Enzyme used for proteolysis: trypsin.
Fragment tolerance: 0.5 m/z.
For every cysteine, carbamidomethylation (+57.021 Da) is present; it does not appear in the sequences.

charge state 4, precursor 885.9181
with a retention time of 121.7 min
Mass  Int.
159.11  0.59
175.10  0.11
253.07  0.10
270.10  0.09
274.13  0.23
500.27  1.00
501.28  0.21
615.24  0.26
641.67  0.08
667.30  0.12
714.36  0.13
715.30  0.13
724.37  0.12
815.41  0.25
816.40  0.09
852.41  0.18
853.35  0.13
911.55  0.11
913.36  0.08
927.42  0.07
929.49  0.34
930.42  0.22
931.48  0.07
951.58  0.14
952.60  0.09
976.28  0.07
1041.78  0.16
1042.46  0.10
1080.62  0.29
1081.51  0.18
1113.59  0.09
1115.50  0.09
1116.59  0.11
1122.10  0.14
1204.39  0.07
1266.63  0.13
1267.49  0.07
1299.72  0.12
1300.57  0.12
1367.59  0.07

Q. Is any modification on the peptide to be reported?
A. The answer is no.

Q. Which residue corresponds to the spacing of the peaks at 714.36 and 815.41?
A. The gap amounts to 101.05; the matching residue is threonine (T) at residue mass 101.05.

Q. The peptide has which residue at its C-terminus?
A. Arginine, i.e. R.

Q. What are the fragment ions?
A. 175.10 -> y1 +R, 274.13 -> y2 +V, 500.27 -> y4 +PE, 615.24 -> y5 +D, 714.36 -> y6 +V, 815.41 -> y7 +T, 929.49 -> y8 +N, 1115.50 -> y9 +W, 1299.72 -> y11 +PS, 270.10 -> b2 +IR, 667.30 -> b5 +NPW, 724.37 -> b6 +G, 852.41 -> b7 +Q, 951.58 -> b8 +V, 1080.62 -> b9 +E, 1266.63 -> b10 +W, 1367.59 -> b11 +T, 927.42 -> b15^2, 1041.78 -> b17^2 +DN, 253.07 -> b2-17, 1204.39 -> b20-18^2, 159.11 -> W immonium, 501.28 -> y4 isotope, 816.40 -> y7 isotope, 853.35 -> b7 isotope, 930.42 -> y8 isotope, 952.60 -> b8 isotope, 1081.51 -> b9 isotope, 1267.49 -> b10 isotope, 1300.57 -> y11 isotope

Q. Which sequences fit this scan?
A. IRNPWGQVEWTGKWNDNCPSWNTVDPEVR
Assignment confidence: confident
Runners-up: none close

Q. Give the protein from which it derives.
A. Calpain-2 catalytic subunit (Capn2, O08529), residues 284 to 312; it is shared, with other genes numbering 1.

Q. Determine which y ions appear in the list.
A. y1, y2, y4, y5, y6, y7, y8, y9 and y11.

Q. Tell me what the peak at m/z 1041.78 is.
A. The ion observed at m/z 1041.78 is b17^2. It represents the first 17 residues (IRNPWGQVEWTGKWNDN), charge 2+.

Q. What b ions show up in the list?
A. b2, b5, b6, b7, b8, b9, b10, b11, b15 and b17.